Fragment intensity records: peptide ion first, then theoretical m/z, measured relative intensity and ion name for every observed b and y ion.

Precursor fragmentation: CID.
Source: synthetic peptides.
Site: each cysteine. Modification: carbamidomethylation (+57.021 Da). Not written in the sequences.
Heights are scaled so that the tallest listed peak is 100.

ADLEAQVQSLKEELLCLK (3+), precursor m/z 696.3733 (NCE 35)
  (260.197 1) y2
  (267.159 1) y4++
  (300.155 5) b3
  (323.701 1) y5++
  (388.223 1) y6++
  (420.228 6) y3
  (429.198 7) b4
  (452.744 1) y7++
  (500.235 5) b5
  (516.792 10) y8++
  (533.312 10) y4
  (573.334 3) y9++
  (592.320 1) b11++
  (616.850 20) y10++
  (628.294 9) b6
  (646.396 7) y5
  (656.841 3) b12++
  (680.879 17) y11++
  (721.362 7) b13++
  (727.362 6) b7
  (730.413 18) y12++
  (775.438 4) y6
  (777.904 9) b14++
  (794.442 30) y13++
  (829.961 100) y14++
  (834.446 5) b15++
  (855.421 5) b8
  (894.482 58) y15++
  (904.481 6) y7
  (914.461 1) b16++
  (942.453 3) b9
  (951.024 33) y16++
  (971.004 2) b17++
  (1008.538 4) y17++
  (1032.576 1) y8
  (1055.537 3) b10
  (1145.660 1) y9
  (1183.632 1) b11
  (1232.692 1) y10
  (1312.674 1) b12
  (1360.750 1) y11
  (1441.717 1) b13
  (1554.801 1) b14

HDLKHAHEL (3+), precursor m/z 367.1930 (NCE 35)
  (132.102 9) y1
  (235.124 3) y4++
  (247.640 19) b4++
  (253.093 53) b2
  (261.145 4) y2
  (303.653 77) y5++
  (316.169 6) b5++
  (351.688 62) b6++
  (367.701 1) y6++
  (398.203 6) y3
  (420.217 74) b7++
  (424.243 55) y7++
  (469.241 17) y4
  (481.756 13) y8++
  (484.738 55) b8++
  (494.272 100) b4
  (606.299 19) y5
  (631.331 1) b5
  (702.368 4) b6
  (734.394 1) y6

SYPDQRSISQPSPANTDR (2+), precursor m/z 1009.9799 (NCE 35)
  (290.146 1) y2
  (348.155 1) b3
  (391.194 1) y3
  (463.182 1) b4
  (493.239 1) y9++
  (505.237 1) y4
  (536.755 1) y10++
  (576.274 1) y5
  (591.241 1) b5
  (593.297 1) y11++
  (630.304 1) b11++
  (636.813 1) y12++
  (673.326 4) y6
  (714.863 2) y13++
  (747.342 4) b6
  (757.865 1) b14++
  (778.892 100) y14++
  (814.887 1) b15++
  (834.374 1) b7
  (836.406 1) y15++
  (857.411 17) y8
  (865.411 1) b16++
  (884.932 9) y16++
  (947.458 4) b8
  (966.464 2) y17++
  (985.470 2) y9
  (1034.490 2) b9
  (1072.502 7) y10
  (1162.549 9) b10
  (1185.586 3) y11
  (1272.618 9) y12
  (1346.634 2) b12
  (1443.686 1) b13
  (1514.723 2) b14
  (1628.766 1) b15
  (1671.804 1) y15
  (1729.814 1) b16
  (1844.841 20) b17
  (1931.921 1) y17

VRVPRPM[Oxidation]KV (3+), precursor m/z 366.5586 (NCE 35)
  (118.086 2) y1
  (197.112 1) y3++
  (226.653 1) b4++
  (245.638 1) y4++
  (246.181 1) y2
  (256.177 1) b2
  (304.703 6) b5++
  (323.689 1) y5++
  (353.230 1) b6++
  (372.215 1) y6++
  (393.217 1) y3
  (421.749 3) y7++
  (426.747 10) b7++
  (452.298 1) b4
  (490.795 58) b8++
  (499.800 100) y8++
  (608.399 1) b5
  (646.370 1) y5
  (705.452 1) b6
  (743.423 1) y6
  (842.492 1) y7

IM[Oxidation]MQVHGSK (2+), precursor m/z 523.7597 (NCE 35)
  (147.113 1) y1
  (214.616 1) y4++
  (234.145 4) y2
  (261.127 27) b2
  (264.150 1) y5++
  (291.166 18) y3
  (328.180 5) y6++
  (392.167 13) b3
  (393.700 3) y7++
  (407.191 9) b7++
  (428.225 26) y4
  (450.707 5) b8++
  (467.218 48) y8++
  (527.294 1) y5
  (619.294 10) b5
  (655.352 15) y6
  (756.353 21) b6
  (786.393 100) y7
  (813.375 5) b7
  (900.407 8) b8
  (933.428 4) y8

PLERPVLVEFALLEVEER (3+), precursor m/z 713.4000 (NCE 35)
  (211.144 1) b2
  (217.106 1) y3++
  (248.648 1) b4++
  (297.174 1) b5++
  (304.162 12) y2
  (331.161 1) y5++
  (340.187 3) b3
  (387.703 1) y6++
  (403.250 1) b7++
  (433.204 33) y3
  (444.245 7) y7++
  (452.784 5) b8++
  (496.288 5) b4
  (517.306 13) b9++
  (532.273 37) y4
  (553.298 8) y9++
  (590.840 33) b10++
  (593.341 1) b5
  (626.358 93) b11++
  (661.315 70) y5
  (667.354 6) y11++
  (682.900 100) b12++
  (692.409 16) b6
  (739.443 56) b13++
  (773.430 1) y13++
  (774.399 48) y6
  (803.964 68) b14++
  (853.498 49) b15++
  (887.483 25) y7
  (900.007 4) y15++
  (904.561 9) b8
  (918.019 40) b16++
  (958.520 13) y8
  (964.528 2) y16++
  (982.541 19) b17++
  (1033.604 6) b9
  (1105.589 2) y9
  (1180.672 1) b10
  (1234.631 1) y10
  (1251.710 4) b11
  (1333.700 1) y11
  (1364.794 1) b12
  (1477.878 1) b13

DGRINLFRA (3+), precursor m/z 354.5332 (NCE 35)
  (165.082 1) b3++
  (173.056 1) b2
  (221.624 1) b4++
  (246.156 27) y2
  (253.658 16) y4++
  (278.646 21) b5++
  (310.679 9) y5++
  (329.157 22) b3
  (335.188 25) b6++
  (367.221 6) y6++
  (393.224 100) y3
  (408.722 1) b7++
  (442.241 9) b4
  (445.272 11) y7++
  (473.783 7) y8++
  (486.772 3) b8++
  (506.309 34) y4
  (556.284 17) b5
  (620.352 4) y5
  (669.368 2) b6
  (733.436 1) y6

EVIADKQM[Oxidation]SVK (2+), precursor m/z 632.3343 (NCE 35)
  (229.118 16) b2
  (246.181 3) y2
  (333.213 6) y3
  (342.202 8) b3
  (368.705 3) y6++
  (413.239 3) b4
  (426.218 5) y7++
  (461.737 23) y8++
  (480.249 8) y4
  (509.747 7) b9++
  (518.279 100) y9++
  (528.266 9) b5
  (559.282 1) b10++
  (567.813 23) y10++
  (608.307 20) y5
  (656.361 3) b6
  (736.402 32) y6
  (784.420 4) b7
  (851.429 33) y7
  (922.466 48) y8
  (931.455 3) b8
  (1018.487 4) b9
  (1035.550 18) y9
  (1117.556 10) b10

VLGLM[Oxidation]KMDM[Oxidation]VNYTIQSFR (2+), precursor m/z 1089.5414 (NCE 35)
  (322.187 1) y2
  (383.265 3) b4
  (409.219 14) y3
  (526.253 1) b9++
  (530.301 8) b5
  (537.278 41) y4
  (564.296 1) y9++
  (650.362 27) y5
  (658.396 12) b6
  (695.327 1) y11++
  (714.340 5) b12++
  (751.410 53) y6
  (764.864 3) b13++
  (789.436 11) b7
  (821.406 3) b14++
  (824.895 16) y13++
  (885.435 10) b15++
  (898.412 29) y14++
  (904.463 24) b8
  (914.473 43) y7
  (928.951 6) b16++
  (954.954 16) y15++
  (983.465 73) y16++
  (1002.486 3) b17++
  (1028.516 100) y8
  (1040.007 42) y17++
  (1051.498 21) b9
  (1127.584 38) y9
  (1150.567 18) b10
  (1264.610 15) b11
  (1274.620 29) y10
  (1389.647 23) y11
  (1427.673 17) b12
  (1520.687 59) y12
  (1528.721 7) b13
  (1641.805 19) b14
  (1648.782 32) y13
  (1769.863 17) b15
  (1795.818 5) y14
  (1965.923 1) y16